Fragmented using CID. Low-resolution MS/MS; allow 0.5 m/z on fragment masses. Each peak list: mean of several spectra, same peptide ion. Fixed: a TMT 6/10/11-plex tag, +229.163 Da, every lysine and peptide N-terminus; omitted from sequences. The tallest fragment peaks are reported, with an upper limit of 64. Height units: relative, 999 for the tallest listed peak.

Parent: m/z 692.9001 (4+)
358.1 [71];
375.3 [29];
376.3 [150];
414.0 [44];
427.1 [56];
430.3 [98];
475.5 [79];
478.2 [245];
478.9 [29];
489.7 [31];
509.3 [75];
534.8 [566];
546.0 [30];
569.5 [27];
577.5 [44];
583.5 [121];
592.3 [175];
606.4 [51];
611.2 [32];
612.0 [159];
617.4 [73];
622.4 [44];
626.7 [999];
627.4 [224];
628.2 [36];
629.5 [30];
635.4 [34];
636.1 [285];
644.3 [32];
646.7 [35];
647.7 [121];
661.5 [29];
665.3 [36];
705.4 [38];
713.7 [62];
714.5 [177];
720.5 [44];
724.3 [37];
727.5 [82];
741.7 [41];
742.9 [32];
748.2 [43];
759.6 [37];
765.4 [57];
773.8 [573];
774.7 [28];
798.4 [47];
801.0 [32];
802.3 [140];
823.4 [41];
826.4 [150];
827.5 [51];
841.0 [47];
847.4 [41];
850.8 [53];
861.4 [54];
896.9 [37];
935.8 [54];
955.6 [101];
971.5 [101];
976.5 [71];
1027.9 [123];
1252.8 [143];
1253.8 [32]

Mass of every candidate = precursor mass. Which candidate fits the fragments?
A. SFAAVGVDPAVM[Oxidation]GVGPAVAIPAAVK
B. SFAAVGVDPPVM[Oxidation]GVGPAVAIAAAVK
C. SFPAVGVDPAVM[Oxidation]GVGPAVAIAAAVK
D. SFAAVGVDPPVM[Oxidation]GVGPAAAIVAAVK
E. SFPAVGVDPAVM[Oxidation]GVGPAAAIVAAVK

Answer: A
Matched b and y ions by option: 17 for A, 10 for B, 5 for C, 10 for D and 5 for E.

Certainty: 99%
Fragment annotation: y1 +K at 376.3, y2 +V at 475.5, y4 +AA at 617.4, y5 +P at 714.5, y9++ at 534.8, y10++ +P at 583.5, y11++ +G at 612.0, y12++ +V at 661.5, b4 at 606.4, b5 +V at 705.4, b8 +GVD at 976.5, b14++ at 773.8, b15++ +G at 802.3, b19++ at 971.5, b20++ +I at 1027.9